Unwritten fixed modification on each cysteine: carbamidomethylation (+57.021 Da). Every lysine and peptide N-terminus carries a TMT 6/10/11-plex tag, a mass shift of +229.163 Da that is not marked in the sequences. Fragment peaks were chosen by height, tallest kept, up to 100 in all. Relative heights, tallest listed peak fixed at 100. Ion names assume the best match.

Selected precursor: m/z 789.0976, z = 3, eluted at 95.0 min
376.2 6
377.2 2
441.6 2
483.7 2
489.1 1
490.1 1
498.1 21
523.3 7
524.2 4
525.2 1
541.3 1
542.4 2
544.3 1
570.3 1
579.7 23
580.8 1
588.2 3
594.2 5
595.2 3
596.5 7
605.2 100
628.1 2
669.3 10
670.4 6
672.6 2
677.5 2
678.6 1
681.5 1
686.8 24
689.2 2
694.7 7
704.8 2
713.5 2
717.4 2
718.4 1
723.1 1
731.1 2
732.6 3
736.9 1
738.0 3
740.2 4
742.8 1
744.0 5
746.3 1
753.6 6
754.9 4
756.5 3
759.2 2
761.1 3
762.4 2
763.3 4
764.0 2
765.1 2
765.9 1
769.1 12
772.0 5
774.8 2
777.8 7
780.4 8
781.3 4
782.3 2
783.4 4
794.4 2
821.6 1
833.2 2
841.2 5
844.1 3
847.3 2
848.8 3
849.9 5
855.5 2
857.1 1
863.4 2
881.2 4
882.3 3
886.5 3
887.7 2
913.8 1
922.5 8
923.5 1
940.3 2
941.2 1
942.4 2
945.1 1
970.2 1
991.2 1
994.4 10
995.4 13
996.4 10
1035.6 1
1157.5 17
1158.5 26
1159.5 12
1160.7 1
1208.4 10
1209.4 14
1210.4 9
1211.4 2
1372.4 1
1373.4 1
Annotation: y1 at 376.2, y3 at 594.2, y4 at 780.4, y8 at 1208.4, y8^2 at 605.2, y9^2 at 686.8, y12^2 at 848.8, b4 at 669.3, b7 at 994.4, b8 at 1157.5, b8^2 at 579.7, b13^2 at 886.5, b15^2 at 995.4, y4-NH3 at 763.3, b6-H2O at 863.4, y1 13C at 377.2, y4 13C at 781.3
Sequence: VVIQPDIYPGNCWAFK (near certain, 99%)
PTMs: only the fixed ones; Chemical formula: C106[13C]8H171N23[15N]2O27S; Mass error: +0.2 ppm; Backbone bonds with an ion: 6 of 15; Protein: SUN domain-containing protein 1 (Sun1, Q9D666); Species: Mus musculus; Neutral mass: 2364.271 Da; Stretches of unproven order: V1-Q4, P5-I7, P9-C12, A14-F15

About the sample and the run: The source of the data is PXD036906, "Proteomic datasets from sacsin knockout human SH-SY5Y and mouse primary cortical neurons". Sample: Mus musculus. Digestion: trypsin. These are CID spectra. Low-resolution MS/MS; allow 0.5 m/z on fragment masses.